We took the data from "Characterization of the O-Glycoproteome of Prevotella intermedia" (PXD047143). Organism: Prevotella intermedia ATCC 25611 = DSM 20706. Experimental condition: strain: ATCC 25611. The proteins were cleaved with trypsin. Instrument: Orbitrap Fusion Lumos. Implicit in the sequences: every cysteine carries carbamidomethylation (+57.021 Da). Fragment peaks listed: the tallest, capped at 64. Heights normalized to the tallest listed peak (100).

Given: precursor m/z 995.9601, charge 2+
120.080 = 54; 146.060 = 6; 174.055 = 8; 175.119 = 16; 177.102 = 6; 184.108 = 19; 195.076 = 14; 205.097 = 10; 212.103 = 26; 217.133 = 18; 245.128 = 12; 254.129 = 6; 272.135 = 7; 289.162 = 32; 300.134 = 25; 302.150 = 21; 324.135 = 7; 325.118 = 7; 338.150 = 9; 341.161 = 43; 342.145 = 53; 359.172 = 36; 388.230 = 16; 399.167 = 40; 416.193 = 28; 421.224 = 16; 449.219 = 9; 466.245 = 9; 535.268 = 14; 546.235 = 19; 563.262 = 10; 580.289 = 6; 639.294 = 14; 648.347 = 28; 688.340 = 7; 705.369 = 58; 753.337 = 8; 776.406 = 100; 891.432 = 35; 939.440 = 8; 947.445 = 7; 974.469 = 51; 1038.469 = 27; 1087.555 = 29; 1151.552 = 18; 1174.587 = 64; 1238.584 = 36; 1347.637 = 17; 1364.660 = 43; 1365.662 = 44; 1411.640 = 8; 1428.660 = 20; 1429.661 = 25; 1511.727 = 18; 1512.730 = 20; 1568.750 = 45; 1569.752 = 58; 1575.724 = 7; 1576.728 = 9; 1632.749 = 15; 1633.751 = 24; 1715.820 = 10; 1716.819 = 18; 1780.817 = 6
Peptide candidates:
  NPFGFW(+3.99)SIM(+15.99)DAGPYVNR (probable, 90%)
Chemical formula: C91H127N23O26S; Monoisotopic mass: 1989.9043 Da; Bonds covered: 14 of 16; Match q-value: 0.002; Residues the ladder does not order: N1-P2, P13-Y14
Matched peaks:
y7	776.41
y11-CH4SO	1174.59
y14-CH4SO M+1	1569.75
y6	705.37
immonium F	120.08
b3-NH3	342.15
y9-CH4SO	974.47
y14-CH4SO	1568.75
y12-CH4SO M+1	1365.66
b3-H2O	341.16
y12-CH4SO	1364.66
b4-NH3	399.17
b3	359.17
y11	1238.58
y8	891.43
y2	289.16
y10-CH4SO	1087.56
y5	648.35
b4	416.19
y9	1038.47
b2	212.10
y12 M+1	1429.66
y14 M+1	1633.75
internal-PFG	302.15
y13-CH4SO M+1	1512.73
y12	1428.66
b5-NH3	546.24
a2	184.11
internal-PF-CO	217.13
y15-CH4SO M+1	1716.82
y10	1151.55
y13-CH4SO	1511.73
y3	388.23
y1	175.12
y14	1632.75
b2-NH3	195.08
a5	535.27
internal-PFGFW(+3.99)	639.29
internal-PF	245.13
y15-CH4SO	1715.82
b5	563.26
internal-FG	205.10
internal-PFGF	449.22
y13 M+1	1576.73
internal-FW(+3.99)	338.15
y12-NH3	1411.64
b6	753.34
y2-NH3	272.14
y13	1575.72
y6-NH3	688.34
internal-FG-CO	177.10